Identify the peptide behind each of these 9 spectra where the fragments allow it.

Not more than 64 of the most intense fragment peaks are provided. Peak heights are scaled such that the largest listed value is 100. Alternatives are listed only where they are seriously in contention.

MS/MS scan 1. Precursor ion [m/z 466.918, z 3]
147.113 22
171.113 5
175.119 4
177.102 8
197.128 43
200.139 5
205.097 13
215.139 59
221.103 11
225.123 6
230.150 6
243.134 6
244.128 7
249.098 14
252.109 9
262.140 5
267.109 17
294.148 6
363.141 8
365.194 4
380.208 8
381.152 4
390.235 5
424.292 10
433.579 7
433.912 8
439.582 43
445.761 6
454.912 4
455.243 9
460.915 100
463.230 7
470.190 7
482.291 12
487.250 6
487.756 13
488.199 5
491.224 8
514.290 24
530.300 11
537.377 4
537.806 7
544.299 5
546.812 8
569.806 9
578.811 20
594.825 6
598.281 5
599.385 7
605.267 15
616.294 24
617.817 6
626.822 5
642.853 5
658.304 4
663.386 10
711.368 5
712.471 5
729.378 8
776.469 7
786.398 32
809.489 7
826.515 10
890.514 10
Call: EIEHNLSK(+57.02)IMK (0.45); EIEHNLSKIM(+57.02)K (0.25); anything else (0.30)
Ion assignments for the first candidate:
147.113,y1+
215.139,a2+
225.123,b2-H2O+
243.134,b2+
249.098,int. EH-H2O
252.109,int. HN
267.109,int. EH
363.141,int. EHN-H2O
365.194,int. HNL
381.152,int. EHN
445.761,y7++
460.915,parent-H2O+++
491.224,b4-H2O+
514.290,y8++
569.806,y9-H2O++
578.811,y9++
605.267,b5-H2O+
617.817,b10-H2O++
626.822,b10++
663.386,y5+
776.469,y6+
890.514,y7+

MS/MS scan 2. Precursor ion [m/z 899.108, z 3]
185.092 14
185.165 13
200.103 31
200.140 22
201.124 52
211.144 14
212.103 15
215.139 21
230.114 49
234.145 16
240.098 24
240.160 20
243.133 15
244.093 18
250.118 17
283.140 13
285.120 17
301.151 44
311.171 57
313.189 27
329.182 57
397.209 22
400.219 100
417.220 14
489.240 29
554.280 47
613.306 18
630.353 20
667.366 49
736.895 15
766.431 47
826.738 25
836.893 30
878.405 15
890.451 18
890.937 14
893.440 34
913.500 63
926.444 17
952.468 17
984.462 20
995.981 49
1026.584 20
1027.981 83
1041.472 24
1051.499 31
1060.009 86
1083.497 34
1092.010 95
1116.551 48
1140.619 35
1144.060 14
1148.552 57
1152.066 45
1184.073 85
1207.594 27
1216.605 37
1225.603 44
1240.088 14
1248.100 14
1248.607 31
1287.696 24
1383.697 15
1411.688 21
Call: VTQAIQSFC(+57.02)LEKIEEM(+57.02)LENAER (0.20); VTQAIQSFC(+57.02)LEK(+57.02)IEEMLENAER (0.10); anything else (0.70)
Ion assignments for the first candidate:
201.124,b2+
283.140,int. TQA-H2O
301.151,int. TQA
311.171,b3-H2O+
313.189,int. QAI
329.182,b3+
400.219,b4+
489.240,y4+
893.440,parent-NH3+++
984.462,y15++
1027.981,y16++
1083.497,y17-NH3++
1092.010,y17++
1148.552,y18++
1152.066,b19-H2O++
1184.073,y19++
1248.100,y20++
1248.607,y20++ isotope

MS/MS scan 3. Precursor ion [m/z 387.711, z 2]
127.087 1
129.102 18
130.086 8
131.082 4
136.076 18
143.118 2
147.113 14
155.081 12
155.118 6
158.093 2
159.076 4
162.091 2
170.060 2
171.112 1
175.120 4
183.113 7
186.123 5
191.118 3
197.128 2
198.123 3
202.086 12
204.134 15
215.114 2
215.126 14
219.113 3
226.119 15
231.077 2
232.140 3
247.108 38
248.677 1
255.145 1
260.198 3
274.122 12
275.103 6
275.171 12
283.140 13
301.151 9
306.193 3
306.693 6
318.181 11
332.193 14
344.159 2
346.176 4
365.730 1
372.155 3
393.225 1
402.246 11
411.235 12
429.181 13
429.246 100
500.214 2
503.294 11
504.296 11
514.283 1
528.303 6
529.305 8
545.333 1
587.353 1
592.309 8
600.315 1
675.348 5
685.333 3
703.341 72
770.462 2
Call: VT(-18.01)YPGAGK (0.90)
Modified residues: dehydration on T2
Formula: C36H55N9O10
Calculated monoisotopic mass: 773.4072 Da
Taxon: Homo sapiens
Ion assignments:
129.102,y1-H2O+
130.086,y1-NH3+
136.076,imm(Y)
147.113,y1+
155.118,a2+
183.113,b2+
186.123,y2-H2O+
204.134,y2+
215.126,y5++
226.119,int. PGA
275.171,y3+
283.140,int. PGAG
318.181,a3+
332.193,y4+
344.159,int. T(-18.01)YP
346.176,b3+
429.246,y5+
592.309,y6+
675.348,y7+

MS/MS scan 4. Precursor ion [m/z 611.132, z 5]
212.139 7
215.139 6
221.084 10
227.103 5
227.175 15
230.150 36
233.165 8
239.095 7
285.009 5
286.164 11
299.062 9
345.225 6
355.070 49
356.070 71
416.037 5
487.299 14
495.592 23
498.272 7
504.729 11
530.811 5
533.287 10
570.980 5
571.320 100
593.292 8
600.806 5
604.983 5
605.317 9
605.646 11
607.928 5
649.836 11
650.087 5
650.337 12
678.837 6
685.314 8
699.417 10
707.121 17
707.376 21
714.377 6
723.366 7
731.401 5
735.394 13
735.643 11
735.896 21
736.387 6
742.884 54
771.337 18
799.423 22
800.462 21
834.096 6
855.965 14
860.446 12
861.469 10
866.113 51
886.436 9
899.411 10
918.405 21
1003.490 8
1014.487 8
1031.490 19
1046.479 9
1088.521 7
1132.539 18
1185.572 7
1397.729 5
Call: LITKPSEGTTLRVEDLVK(+57.02)QYFQTAEK (0.15); LITK(+57.02)PSEGTTLRVEDLVKQYFQTAEK (0.15); anything else (0.70)
Ion assignments for the first candidate:
227.175,b2+
571.320,b11++
649.836,y10++
650.337,y10++ isotope
723.366,y6+
866.113,y22+++
886.436,y7+
1014.487,y8+

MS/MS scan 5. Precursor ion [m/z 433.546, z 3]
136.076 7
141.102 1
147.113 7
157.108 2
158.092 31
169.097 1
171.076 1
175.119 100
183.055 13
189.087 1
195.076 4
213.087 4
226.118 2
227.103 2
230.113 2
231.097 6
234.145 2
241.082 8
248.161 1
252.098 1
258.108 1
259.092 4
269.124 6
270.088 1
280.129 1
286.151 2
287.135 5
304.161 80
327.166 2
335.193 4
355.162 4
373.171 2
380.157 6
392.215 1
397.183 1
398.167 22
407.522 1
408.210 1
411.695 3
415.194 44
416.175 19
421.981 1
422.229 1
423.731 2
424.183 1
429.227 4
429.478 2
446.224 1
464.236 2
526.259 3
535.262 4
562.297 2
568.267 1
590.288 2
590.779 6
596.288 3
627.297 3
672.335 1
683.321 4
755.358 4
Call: TQEK(+57.02)GAYESTK (0.25); TQE(+57.02)KGAYESTK (0.25); (+57.02)-TQEKGAYESTK (0.20); anything else (0.30)
Ion assignments for the first candidate:
136.076,imm(Y)
147.113,y1+
213.087,b2-NH3+
230.113,b2+
248.161,y2+
335.193,y3+
446.224,y4-H2O+
464.236,y4+
526.259,b4-H2O+
535.262,y9++
590.288,y10-H2O++
590.779,y10-NH3++
627.297,y5+
672.335,b6+
755.358,y7+

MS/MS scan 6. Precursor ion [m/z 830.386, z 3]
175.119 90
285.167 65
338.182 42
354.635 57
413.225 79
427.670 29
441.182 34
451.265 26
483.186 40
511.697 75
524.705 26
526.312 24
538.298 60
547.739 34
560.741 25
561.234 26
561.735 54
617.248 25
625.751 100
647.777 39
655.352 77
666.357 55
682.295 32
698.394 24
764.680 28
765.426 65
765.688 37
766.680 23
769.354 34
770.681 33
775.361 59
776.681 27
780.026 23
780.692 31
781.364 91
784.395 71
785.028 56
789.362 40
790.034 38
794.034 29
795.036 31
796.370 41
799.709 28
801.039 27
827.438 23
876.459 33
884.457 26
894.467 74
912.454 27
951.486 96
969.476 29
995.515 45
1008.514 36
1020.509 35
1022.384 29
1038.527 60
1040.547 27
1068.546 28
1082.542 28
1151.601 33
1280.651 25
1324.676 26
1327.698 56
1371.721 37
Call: RQQLEEQTVELSTEVQSLYR and an iron(III) ion in place of three protons (+52.911 Da), position not fixed by the fragments (0.90)
Taxon: Homo sapiens
Ion assignments:
175.119,y1+
285.167,b2+
338.182,y2+
413.225,b3+
451.265,y3+
526.312,b4+
538.298,y4+
655.352,b5+
666.357,y5+
765.426,y6+
784.395,b6+
789.362,y13++
876.459,y7-H2O+
884.457,a7+
894.467,y7+
912.454,b7+
995.515,y8+
1082.542,y9+

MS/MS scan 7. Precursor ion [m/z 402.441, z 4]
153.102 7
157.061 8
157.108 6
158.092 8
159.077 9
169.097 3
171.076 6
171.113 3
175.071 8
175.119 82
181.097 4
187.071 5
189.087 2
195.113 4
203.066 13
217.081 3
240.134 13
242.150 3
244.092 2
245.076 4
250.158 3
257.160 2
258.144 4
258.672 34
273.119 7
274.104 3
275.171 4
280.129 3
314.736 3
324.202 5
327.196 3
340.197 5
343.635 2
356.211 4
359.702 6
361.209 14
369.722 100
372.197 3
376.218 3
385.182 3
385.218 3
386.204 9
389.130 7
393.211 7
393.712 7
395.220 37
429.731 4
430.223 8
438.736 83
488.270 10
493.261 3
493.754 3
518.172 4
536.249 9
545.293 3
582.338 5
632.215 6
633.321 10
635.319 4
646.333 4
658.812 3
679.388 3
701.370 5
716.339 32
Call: SDADENVSASDK(+57.02)RR (0.70); anything else (0.30)
Ion assignments:
157.108,y1-H2O+
158.092,y1-NH3+
159.077,int. SA
175.071,a2+
175.119,y1+
187.071,int. DA
203.066,b2+
217.081,int. DE-CO
240.134,y5+++
244.092,int. EN
245.076,int. DE
250.158,y3-NH3++
258.144,int. VSA
258.672,y3++
274.104,b3+
359.702,y5++
389.130,b4+
395.220,y6++
429.731,y7-H2O++
430.223,y7-NH3++
438.736,y7++
488.270,y8++
518.172,b5+
536.249,parent+++
545.293,y9++
632.215,b6+
658.812,y11-NH3++
701.370,y5-NH3+

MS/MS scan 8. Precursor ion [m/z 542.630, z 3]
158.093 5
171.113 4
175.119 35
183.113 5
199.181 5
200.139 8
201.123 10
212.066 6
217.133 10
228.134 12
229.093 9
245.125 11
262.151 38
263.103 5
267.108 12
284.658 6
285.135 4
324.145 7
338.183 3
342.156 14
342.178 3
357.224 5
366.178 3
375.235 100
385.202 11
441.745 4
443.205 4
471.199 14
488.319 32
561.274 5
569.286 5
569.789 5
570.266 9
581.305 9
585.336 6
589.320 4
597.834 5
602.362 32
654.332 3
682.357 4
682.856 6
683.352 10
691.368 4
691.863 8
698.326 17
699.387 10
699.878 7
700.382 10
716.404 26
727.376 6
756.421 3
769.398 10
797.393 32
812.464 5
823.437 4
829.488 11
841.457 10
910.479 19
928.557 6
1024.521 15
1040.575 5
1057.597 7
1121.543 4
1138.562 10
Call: GGLGFHEVLNNLISR (0.99)
Modified residues: none
Formula: C72H116N22O21
Calculated monoisotopic mass: 1624.8685 Da
Taxon: Homo sapiens
Ion assignments:
158.093,y1-NH3+
171.113,int. GL
175.119,y1+
183.113,int. IS-H2O
200.139,a3+
201.123,int. IS
228.134,b3+
229.093,int. NN
245.125,y2-NH3+
262.151,y2+
267.108,int. HE
285.135,int. FH
342.156,int. GFH
342.178,int. LNN
357.224,y3-H2O+
366.178,int. HEV
375.235,y3+
471.199,int. GFHE
488.319,y4+
561.274,b11-NH3++
569.286,b6+
569.789,b11++
585.336,y5-NH3+
589.320,y10-NH3++
597.834,y10++
602.362,y5+
691.368,y12-NH3++
698.326,b7+
699.878,y12++
700.382,y12++ isotope
716.404,y6+
756.421,y13++
769.398,a8+
797.393,b8+
812.464,y7-NH3+
829.488,y7+
910.479,b9+
928.557,y8+
1024.521,b10+
1040.575,y9-NH3+
1057.597,y9+
1121.543,b11-NH3+
1138.562,b11+

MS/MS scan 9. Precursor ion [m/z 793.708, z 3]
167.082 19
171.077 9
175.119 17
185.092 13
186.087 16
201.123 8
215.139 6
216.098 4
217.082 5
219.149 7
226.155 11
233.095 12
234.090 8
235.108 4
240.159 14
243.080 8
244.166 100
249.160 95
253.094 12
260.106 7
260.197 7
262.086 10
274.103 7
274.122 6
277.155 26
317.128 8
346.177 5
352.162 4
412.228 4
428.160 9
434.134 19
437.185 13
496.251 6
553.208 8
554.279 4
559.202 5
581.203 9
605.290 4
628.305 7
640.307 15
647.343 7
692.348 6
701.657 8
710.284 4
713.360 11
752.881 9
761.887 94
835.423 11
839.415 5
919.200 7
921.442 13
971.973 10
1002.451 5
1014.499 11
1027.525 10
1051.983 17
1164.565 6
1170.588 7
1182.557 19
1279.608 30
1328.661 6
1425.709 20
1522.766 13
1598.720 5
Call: YIC(+57.02)TGDFPPGTK(+27.99)GNTFVHDPK (0.90)
Modified residues: carbamidomethylation on C3 and formylation on K12
Formula: C107H155N27O33S
Calculated monoisotopic mass: 2378.1001 Da
Taxon: Homo sapiens
Ion assignments:
216.098,int. NT
226.155,y2-H2O+
234.090,int. C(+57.02)T-CO
244.166,y2+
249.160,a2+
253.094,int. HD
262.086,int. C(+57.02)T
274.103,int. TGD
274.122,int. IC(+57.02)
277.155,b2+
352.162,int. VHD
434.134,int. C(+57.02)TGD
437.185,b3+
496.251,y4+
701.657,y19+++
710.284,b6+
713.360,y13++
752.881,y14-H2O++
761.887,y14++
835.423,y15++
921.442,y17++
971.973,y18++
1002.451,b18-NH3++
1014.499,y9+
1051.983,y19++
1170.588,y10+
1328.661,y12+
1425.709,y13+
1522.766,y14+

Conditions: Sample species: Homo sapiens. Crosslinking mass spectrometry of purified recombinant human MRE11-RAD50-NBS1 (MRN) complex bound to DNA in the presence of ATM, to support cryo-EM structural models of DNA end sensing. One crosslinked gel sample was injected twice with two stepped collision energy settings. Digestion protease: trypsin. Tandem mass spectra were obtained on Orbitrap Exploris 480. Fragment peaks have been charge-reduced to 1+ wherever their charge could be determined.